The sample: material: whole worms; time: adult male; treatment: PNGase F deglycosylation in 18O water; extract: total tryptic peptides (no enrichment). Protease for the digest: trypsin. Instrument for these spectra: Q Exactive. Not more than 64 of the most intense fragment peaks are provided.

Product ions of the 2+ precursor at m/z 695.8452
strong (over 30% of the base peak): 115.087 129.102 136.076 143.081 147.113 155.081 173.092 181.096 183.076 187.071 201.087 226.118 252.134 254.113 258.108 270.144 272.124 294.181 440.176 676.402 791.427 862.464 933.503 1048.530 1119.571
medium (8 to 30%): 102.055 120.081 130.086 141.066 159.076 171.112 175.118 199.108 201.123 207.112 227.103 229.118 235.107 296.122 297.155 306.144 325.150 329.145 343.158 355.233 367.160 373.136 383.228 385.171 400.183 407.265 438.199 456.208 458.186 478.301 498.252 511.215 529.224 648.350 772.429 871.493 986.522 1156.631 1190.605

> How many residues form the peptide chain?
Its length is 14 residues.

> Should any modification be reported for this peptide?
No, there is none to report.

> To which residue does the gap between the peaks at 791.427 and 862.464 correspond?
Observed 71.037, residue mass 71.037, matched to alanine (A).

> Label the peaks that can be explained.
147.11 y1+ +K, 294.18 y2+ +F, 407.27 y3+ +I, 478.30 y4+ +A, 676.40 y6+ +PT, 791.43 y7+ +D, 862.46 y8+ +A, 933.50 y9+ +A, 1048.53 y10+ +D, 1119.57 y11+ +A, 1190.61 y12+ +A, 201.09 b2+ +EA, 272.12 b3+ +A, 343.16 b4+ +A, 458.19 b5+ +D, 529.22 b6+ +A, 129.10 y1-H2O+, 130.09 y1-NH3+, 183.08 b2-H2O+, 254.11 b3-H2O+, 325.15 b4-H2O+, 440.18 b5-H2O+, 511.22 b6-H2O+, 102.06 a1+, 173.09 a2+, 115.09 internal AA-CO, 143.08 internal AA, 159.08 internal AD-CO, 171.11 internal PT-CO, 181.10 internal PT-H2O, 187.07 internal AD, 199.11 internal PT, 252.13 internal PTA-H2O, 258.11 internal AAD, 270.14 internal PTA, 329.15 internal AAAD, 373.14 internal DAAD, 383.23 internal PTAI, 385.17 internal ADPT, 120.08 immonium F

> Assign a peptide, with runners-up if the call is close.
#1 EAAADAADPTAIFK (confidence 0.99)

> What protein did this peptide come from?
Major sperm protein (Bm1_55755, A0A1S0T0C8), residues 125 to 138.

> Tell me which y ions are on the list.
y1, y2, y3, y4, y6, y7, y8, y9, y10, y11 and y12.

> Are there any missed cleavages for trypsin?
Missed sites: 0.

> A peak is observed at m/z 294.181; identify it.
m/z: 294.181 | Ion: y2+ | Description: the last 2 residues (FK), charge 1+